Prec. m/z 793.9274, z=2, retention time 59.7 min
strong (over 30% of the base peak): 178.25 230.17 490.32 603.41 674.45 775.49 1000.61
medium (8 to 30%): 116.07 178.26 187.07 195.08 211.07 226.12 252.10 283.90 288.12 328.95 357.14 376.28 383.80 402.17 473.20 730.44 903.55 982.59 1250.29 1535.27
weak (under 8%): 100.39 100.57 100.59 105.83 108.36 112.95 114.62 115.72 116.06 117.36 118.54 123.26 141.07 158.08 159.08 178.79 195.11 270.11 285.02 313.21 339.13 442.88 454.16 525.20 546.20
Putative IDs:
1. TGENANPQTALNK[TMT6plex] 99%
Chemical formula: C63[13C]4H112N19[15N]O24 | Matched intensity: 61% | Bond coverage: 11 of 12 | From protein: Putative K(+)-stimulated pyrophosphate-energized sodium pump (hppA, B8FXV7) | Protein positions: 275-287 | Protein's organism: Desulfitobacterium hafniense | Order not shown by the fragments: T1-G2
Interpreted peaks: 141.07 b2-H2O, 159.08 b2, 187.07 internal GE, 226.12 internal PQ, 230.17 intact tag, 270.11 b3-H2O, 288.12 b3, 376.28 y1, 402.17 b4, 473.20 b5, 490.32 y2, 603.41 y3, 674.45 y4, 775.49 y5, 903.55 y6, 982.59 y7-H2O, 1000.61 y7

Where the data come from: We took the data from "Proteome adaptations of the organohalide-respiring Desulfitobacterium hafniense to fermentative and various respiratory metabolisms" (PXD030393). Taxonomy: Desulfitobacterium hafniense DCB-2. Cell pellets sonicated, SDS-solubilised, FASP digestion with Lys-C/trypsin, TMT10plex labelling, pooled, OFF-Gel fractionation into 12 fractions; nano RP C18 LC on Orbitrap Fusion Lumos, top-speed DDA with HCD. Peptides were produced with trypsin as the protease. Which instrument and fragmentation? Orbitrap Fusion Lumos and HCD.